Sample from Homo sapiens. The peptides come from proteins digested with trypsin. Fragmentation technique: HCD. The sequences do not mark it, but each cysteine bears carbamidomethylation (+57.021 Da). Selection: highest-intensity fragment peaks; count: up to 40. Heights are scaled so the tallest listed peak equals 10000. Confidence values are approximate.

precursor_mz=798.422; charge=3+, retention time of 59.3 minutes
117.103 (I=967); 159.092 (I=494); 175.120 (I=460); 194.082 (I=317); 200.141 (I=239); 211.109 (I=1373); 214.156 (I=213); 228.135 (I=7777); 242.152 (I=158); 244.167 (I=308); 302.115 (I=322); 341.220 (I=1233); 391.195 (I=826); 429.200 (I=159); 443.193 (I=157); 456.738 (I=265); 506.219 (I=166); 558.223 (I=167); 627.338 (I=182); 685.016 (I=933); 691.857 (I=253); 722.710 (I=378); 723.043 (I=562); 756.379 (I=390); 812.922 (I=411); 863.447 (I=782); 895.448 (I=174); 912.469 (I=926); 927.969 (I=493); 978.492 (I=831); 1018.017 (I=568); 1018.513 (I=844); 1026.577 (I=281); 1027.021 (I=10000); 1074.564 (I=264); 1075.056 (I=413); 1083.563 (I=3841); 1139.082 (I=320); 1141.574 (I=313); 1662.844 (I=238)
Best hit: VQLPTETLQ[+0.9840]ELLDLHRDSER
Posterior probability: 99%
Formula: C102H169N29O37
Calculated mass: 2392.2234 Da
Share of listed intensity explained: 91%
Backbone bonds with an ion: 13 of 19
Observed mass: 2392.244 Da
Order not shown by the fragments: V1-Q2, L11-D13, L14-R16, S18-E19
Identified fragments: 1027.021 -> y17++, 228.135 -> b2+, 1083.563 -> y18++, 211.109 -> b2-NH3+, 341.220 -> b3+, 685.016 -> y17+++, 912.469 -> y7+, 1018.513 -> y17-NH3++, 978.492 -> y16++, 391.195 -> y3+, 863.447 -> y14++, 1018.017 -> y17-H2O++, 723.043 -> y18+++ iso1, 927.969 -> y15++, 175.120 -> y1+, 1075.056 -> y18-NH3++, 812.922 -> y13++, 756.379 -> y12++, 722.710 -> y18+++, 1139.082 -> y19-NH3++, 456.738 -> y7++, 1074.564 -> y18-H2O++, 691.857 -> y11++, 200.141 -> a2+, 214.156 -> int(QL-CO), 627.338 -> y10++, 895.448 -> y7-NH3+, 506.219 -> y4+, 429.200 -> int(PTET), 242.152 -> int(QL)